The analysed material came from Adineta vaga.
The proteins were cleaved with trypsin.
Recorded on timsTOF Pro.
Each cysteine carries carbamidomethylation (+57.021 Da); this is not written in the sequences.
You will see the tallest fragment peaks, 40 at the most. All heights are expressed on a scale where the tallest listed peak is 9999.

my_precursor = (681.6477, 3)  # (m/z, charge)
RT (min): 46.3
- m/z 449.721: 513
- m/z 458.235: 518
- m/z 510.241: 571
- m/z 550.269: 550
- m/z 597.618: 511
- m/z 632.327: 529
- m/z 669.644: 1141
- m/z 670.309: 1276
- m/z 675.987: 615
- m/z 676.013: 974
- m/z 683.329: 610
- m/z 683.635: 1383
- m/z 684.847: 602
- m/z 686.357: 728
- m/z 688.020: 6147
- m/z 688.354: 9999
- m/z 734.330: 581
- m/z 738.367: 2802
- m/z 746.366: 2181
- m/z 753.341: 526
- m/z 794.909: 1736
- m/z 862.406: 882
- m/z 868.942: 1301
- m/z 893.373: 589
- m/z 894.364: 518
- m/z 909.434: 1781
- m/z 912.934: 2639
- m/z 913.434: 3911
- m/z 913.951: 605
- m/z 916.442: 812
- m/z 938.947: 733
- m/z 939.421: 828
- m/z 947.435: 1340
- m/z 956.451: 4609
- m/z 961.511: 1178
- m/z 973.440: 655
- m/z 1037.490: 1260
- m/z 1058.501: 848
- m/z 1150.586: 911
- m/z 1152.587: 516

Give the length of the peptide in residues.
It has 16 residues.

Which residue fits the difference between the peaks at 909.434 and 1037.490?
The difference is 128.056, which corresponds to glutamine (Q), residue mass 128.059.

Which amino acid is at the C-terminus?
That is lysine (K).

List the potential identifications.
MSTYCHILQYNENEIK
Confidence: 99%

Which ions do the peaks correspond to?
632.327 (y5), 746.366 (y6 +N), 909.434 (y7 +Y), 1037.490 (y8 +Q), 1150.586 (y9 +L), 862.406 (y13^2), 912.934 (y14^2 +T), 956.451 (y15^2 +S), 893.373 (b7), 510.241 (y8-H2O^2), 947.435 (y15-H2O^2), 913.434 (y14^2 M+1)

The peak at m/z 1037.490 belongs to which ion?
The identity of the m/z 1037.490 peak is y8: the last 8 residues (QYNENEIK), charge 1+.

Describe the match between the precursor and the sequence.
The calculated value is m/z 681.6485, and the resulting error is -1.2 ppm.

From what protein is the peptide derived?
NADH dehydrogenase [ubiquinone] 1 alpha subcomplex subunit 10, mitochondrial (EDS130_LOCUS38943, A0A814NN31, Adineta ricciae), residues 279 to 294; it is shared, with other genes numbering 7.